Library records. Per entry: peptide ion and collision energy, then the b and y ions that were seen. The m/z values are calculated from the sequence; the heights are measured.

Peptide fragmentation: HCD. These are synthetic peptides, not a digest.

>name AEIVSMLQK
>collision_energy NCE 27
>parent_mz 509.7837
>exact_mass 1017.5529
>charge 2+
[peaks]
(147.1128,14) [y1]
(201.0870,97) [b2]
(275.1714,9) [y2]
(314.1711,37) [b3]
(353.2018,3) [y6++]
(388.2554,10) [y3]
(409.7439,10) [y7++]
(413.2395,4) [b4]
(500.2715,2) [b5]
(519.2960,11) [y4]
(606.3279,96) [y5]
(705.3964,100) [y6]
(818.4804,88) [y7]
(947.5230,3) [y8]

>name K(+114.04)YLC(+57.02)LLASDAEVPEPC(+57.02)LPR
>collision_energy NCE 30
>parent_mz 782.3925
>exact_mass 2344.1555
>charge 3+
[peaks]
(136.0744,1) [Y immonium]
(272.1717,3) [y2]
(321.6732,8) [y5++]
(396.7073,1) [b5++]
(406.2085,1) [b2]
(434.7209,14) [y7++]
(453.2493,2) [b6++]
(484.2551,3) [y8++]
(488.7679,3) [b7++]
(519.2925,3) [b3]
(532.2839,1) [b8++]
(589.7974,5) [b9++]
(625.3159,4) [b10++]
(642.3392,30) [y5]
(679.3232,2) [b4]
(689.8372,1) [b11++]
(771.3818,3) [y6]
(792.4073,8) [b5]
(868.4346,100) [y7]
(905.4913,11) [b6]
(967.5030,7) [y8]
(976.5284,7) [b7]
(1063.5604,2) [b8]
(1096.5455,4) [y9]
(1178.5874,3) [b9]
(1249.6245,2) [b10]
(1378.6671,6) [b11]
(1477.7356,2) [b12]

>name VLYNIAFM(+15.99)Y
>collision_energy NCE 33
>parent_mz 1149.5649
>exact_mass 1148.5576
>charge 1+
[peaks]
(213.1598,88) [b2]
(329.1166,84) [y2]
(376.2231,50) [b3]
(476.1850,45) [y3]
(490.2660,100) [b4]
(547.2221,8) [y4]
(603.3501,48) [b5]
(660.3062,6) [y5]
(674.3872,22) [b6]
(821.4556,11) [b7]
(968.4910,2) [b8]

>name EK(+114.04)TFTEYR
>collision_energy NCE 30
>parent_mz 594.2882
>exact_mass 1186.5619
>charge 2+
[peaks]
(175.1190,9) [y1]
(338.1823,30) [y2]
(372.1878,11) [b2]
(467.2249,16) [y3]
(473.2354,6) [b3]
(529.7669,6) [y7++]
(568.2725,36) [y4]
(715.3409,42) [y5]
(816.3887,100) [y6]

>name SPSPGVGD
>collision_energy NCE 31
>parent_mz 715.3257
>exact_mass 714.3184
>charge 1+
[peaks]
(185.0921,6) [b2]
(272.1241,7) [b3]
(290.1347,6) [y3]
(426.1983,10) [b5]
(444.2089,100) [y5]
(525.2667,17) [b6]
(531.2409,13) [y6]
(582.2882,3) [b7]
(628.2937,3) [y7]

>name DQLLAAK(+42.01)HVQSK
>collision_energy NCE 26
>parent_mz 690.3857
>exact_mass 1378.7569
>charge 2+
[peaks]
(147.1128,18) [y1]
(234.1448,16) [y2]
(244.0928,81) [b2]
(357.1768,69) [b3]
(362.2034,10) [y3]
(455.7589,3) [y8++]
(461.2718,12) [y4]
(470.2609,20) [b4]
(512.3009,12) [y9++]
(541.2980,15) [b5]
(568.8430,36) [y10++]
(598.3307,23) [y5]
(612.3351,7) [b6]
(632.8723,11) [y11++]
(768.4363,21) [y6]
(782.4407,4) [b7]
(839.4734,54) [y7]
(910.5105,100) [y8]
(919.4996,4) [b8]
(1018.5680,12) [b9]
(1023.5945,51) [y9]
(1136.6786,21) [y10]
(1146.6266,12) [b10]

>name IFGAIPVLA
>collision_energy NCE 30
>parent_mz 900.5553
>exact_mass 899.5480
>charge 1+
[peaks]
(203.1390,23) [y2]
(261.1598,10) [b2]
(302.2074,3) [y3]
(318.1812,34) [b3]
(389.2183,89) [b4]
(399.2602,100) [y4]
(502.3024,14) [b5]
(512.3442,5) [y5]
(698.4236,10) [b7]

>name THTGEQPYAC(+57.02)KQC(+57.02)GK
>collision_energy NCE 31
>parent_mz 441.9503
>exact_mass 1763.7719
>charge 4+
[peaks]
(147.1128,5) [y1]
(204.1343,8) [y2]
(239.1139,64) [b2]
(263.6164,10) [b5++]
(310.6629,1) [y5++]
(327.6457,2) [b6++]
(340.1616,16) [b3]
(364.1649,13) [y3]
(371.1723,27) [y9+++]
(390.6782,27) [y6++]
(397.1830,17) [b4]
(426.1967,47) [y7++]
(492.2235,12) [y4]
(493.2223,2) [b9++]
(507.7284,53) [y8++]
(526.2256,48) [b5]
(555.2487,9) [y14+++]
(556.2548,100) [y9++]
(620.3185,15) [y5]
(654.2842,15) [b6]
(780.3491,19) [y6]
(851.3862,35) [y7]
(1014.4495,12) [y8]

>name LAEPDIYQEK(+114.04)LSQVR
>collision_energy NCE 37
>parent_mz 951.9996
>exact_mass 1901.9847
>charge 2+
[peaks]
(175.1190,22) [y1]
(185.1284,40) [b2]
(274.1874,9) [y2]
(314.1711,11) [b3]
(402.2459,10) [y3]
(489.2780,41) [y4]
(526.2507,4) [b5]
(602.3621,28) [y5]
(632.8359,4) [y9++]
(795.4177,5) [y12++]
(844.4999,46) [y6]
(973.5425,55) [y7]
(1101.6011,74) [y8]
(1264.6644,100) [y9]
(1377.7485,23) [y10]
(1492.7754,14) [y11]
(1589.8282,34) [y12]

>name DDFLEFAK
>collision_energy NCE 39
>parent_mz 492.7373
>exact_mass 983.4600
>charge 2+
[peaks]
(147.1128,72) [y1]
(218.1499,94) [y2]
(231.0612,62) [b2]
(365.2183,100) [y3]
(377.7103,1) [y6++]
(378.1296,13) [b3]
(494.2609,74) [y4]
(607.3450,66) [y5]
(754.4134,25) [y6]

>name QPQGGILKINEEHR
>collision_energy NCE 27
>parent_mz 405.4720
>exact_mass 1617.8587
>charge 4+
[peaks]
(156.5926,6) [y2++]
(175.1190,21) [y1]
(221.1139,8) [y3++]
(226.1186,2) [b2]
(285.6352,2) [y4++]
(312.1779,35) [y2]
(342.6566,6) [y5++]
(346.8612,11) [y8+++]
(384.5559,14) [y9+++]
(399.1987,17) [y6++]
(403.5630,14) [y10+++]
(422.5702,23) [y11+++]
(441.2205,14) [y3]
(463.2462,61) [y7++]
(482.2563,2) [b13+++]
(497.6073,2) [y13+++]
(519.7881,100) [y8++]
(570.2631,12) [y4]
(576.3302,14) [y9++]
(604.8409,9) [y10++]
(633.3517,9) [y11++]
(684.3060,23) [y5]
(797.3900,27) [y6]

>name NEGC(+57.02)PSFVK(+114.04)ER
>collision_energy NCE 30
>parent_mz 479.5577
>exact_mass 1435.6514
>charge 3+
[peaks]
(175.1190,14) [y1]
(244.0928,17) [b2]
(273.6534,4) [y3++]
(301.1143,6) [b3]
(304.1616,25) [y2]
(323.1876,17) [y4++]
(396.7218,6) [y5++]
(440.2378,3) [y6++]
(461.1449,14) [b4]
(488.7642,89) [y7++]
(546.2994,100) [y3]
(568.7795,6) [y8++]
(645.2297,5) [b6]
(645.3679,73) [y4]
(792.2981,3) [b7]
(792.4363,45) [y5]
(879.4683,42) [y6]
(976.5211,50) [y7]

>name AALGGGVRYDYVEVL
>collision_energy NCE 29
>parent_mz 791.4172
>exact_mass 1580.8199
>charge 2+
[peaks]
(132.1019,14) [y1]
(143.0815,6) [b2]
(231.1703,29) [y2]
(256.1656,7) [b3]
(313.1870,4) [b4]
(360.2129,4) [y3]
(427.2299,2) [b6]
(480.7485,7) [b10++]
(526.2984,2) [b7]
(562.2802,20) [b11++]
(611.8144,9) [b12++]
(676.3357,10) [b13++]
(682.3995,6) [b8]
(845.4628,3) [b9]
(960.4897,26) [b10]
(1056.5360,4) [y8]
(1123.5531,51) [b11]
(1212.6259,2) [y10]
(1222.6215,46) [b12]
(1269.6473,4) [y11]
(1326.6688,11) [y12]
(1351.6641,100) [b13]
(1450.7325,4) [b14]